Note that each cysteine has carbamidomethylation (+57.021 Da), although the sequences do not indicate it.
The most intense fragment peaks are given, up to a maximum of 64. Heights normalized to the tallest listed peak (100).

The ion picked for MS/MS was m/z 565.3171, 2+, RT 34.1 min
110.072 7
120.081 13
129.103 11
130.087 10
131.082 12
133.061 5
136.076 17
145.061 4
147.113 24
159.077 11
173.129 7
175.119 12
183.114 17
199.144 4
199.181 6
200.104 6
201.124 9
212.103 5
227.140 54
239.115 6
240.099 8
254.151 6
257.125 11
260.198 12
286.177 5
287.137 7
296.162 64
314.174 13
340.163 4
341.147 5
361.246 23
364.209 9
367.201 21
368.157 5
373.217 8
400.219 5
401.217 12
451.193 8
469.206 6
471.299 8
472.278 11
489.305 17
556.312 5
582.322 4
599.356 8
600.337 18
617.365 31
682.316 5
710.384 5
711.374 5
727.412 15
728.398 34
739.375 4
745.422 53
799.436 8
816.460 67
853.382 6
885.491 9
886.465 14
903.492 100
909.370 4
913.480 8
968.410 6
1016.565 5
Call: [Acetyl]-ALSAQQQTLK
Chance of being right: 99%
Modified residues: acetylation on the N-terminus; Molecular formula: C48H84N14O17; Cleavages seen: 8 of 9; Order taken from the database: A1-L2
Marked peaks: 129.103 [y1-H2O]; 130.087 [y1-NH3]; 131.082 [internal SA-CO]; 147.113 [y1]; 159.077 [internal SA]; 173.129 [internal LS-CO]; 183.114 [internal LS-H2O]; 199.144 [a2]; 200.104 [internal AQ]; 201.124 [internal LS]; 227.140 [b2]; 257.125 [internal QQ]; 260.198 [y2]; 286.177 [a3]; 287.137 [internal SAQ]; 296.162 [b3-H2O]; 314.174 [b3]; 361.246 [y3]; 364.209 [y6-H2O++]; 367.201 [b4-H2O]; 373.217 [y6++]; 400.219 [y7-NH3++]; 471.299 [y4-H2O]; 472.278 [y4-NH3]; 489.305 [y4]; 556.312 [p-H2O++]; 599.356 [y5-H2O]; 600.337 [y5-NH3]; 617.365 [y5]; 727.412 [y6-H2O]; 728.398 [y6-NH3]; 745.422 [y6]; 799.436 [y7-NH3]; 816.460 [y7]; 885.491 [y8-H2O]; 886.465 [y8-NH3]; 903.492 [y8]

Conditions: Biological source: Homo sapiens. Cleaved with trypsin. The data were collected using HCD fragmentation.